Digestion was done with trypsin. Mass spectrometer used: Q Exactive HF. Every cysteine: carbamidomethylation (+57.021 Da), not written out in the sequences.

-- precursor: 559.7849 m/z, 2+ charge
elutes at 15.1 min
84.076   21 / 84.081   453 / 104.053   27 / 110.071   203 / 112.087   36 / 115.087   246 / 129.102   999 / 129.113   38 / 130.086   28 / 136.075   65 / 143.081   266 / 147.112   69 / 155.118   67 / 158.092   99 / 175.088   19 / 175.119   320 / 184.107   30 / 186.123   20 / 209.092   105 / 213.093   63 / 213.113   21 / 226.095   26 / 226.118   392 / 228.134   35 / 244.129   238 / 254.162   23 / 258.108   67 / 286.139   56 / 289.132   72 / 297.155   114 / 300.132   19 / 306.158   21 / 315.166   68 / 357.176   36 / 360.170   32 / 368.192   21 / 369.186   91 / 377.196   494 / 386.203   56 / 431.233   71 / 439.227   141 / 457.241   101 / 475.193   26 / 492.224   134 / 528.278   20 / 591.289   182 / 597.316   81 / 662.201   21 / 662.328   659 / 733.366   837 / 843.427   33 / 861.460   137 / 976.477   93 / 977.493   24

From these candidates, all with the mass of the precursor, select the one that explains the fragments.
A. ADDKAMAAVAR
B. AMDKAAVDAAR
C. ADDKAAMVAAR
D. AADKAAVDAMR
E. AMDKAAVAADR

D
b and y ions matched to peaks: 1 for A, 1 for B, 1 for C, 15 for D and 1 for E.

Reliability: 0.99
Peak annotations: 84.081 -> immonium K-NH3 | 104.053 -> immonium M | 112.087 -> immonium R-NH3 | 115.087 -> a2+ | 129.113 -> immonium R | 143.081 -> b2+ | 158.092 -> y1-NH3+ | 175.119 -> y1+ | 244.129 -> int(DK) | 258.108 -> b3+ | 286.139 -> int(AVD) | 289.132 -> y2-NH3+ | 306.158 -> y2+ | 315.166 -> int(ADK) | 357.176 -> int(AAVD) | 360.170 -> y3-NH3+ | 368.192 -> b4-H2O+ | 377.196 -> y3+ | 386.203 -> b4+ | 431.233 -> y8++ | 439.227 -> b5-H2O+ | 457.241 -> b5+ | 475.193 -> y4-NH3+ | 492.224 -> y4+ | 528.278 -> b6+ | 591.289 -> y5+ | 662.328 -> y6+ | 733.366 -> y7+ | 861.460 -> y8+ | 976.477 -> y9+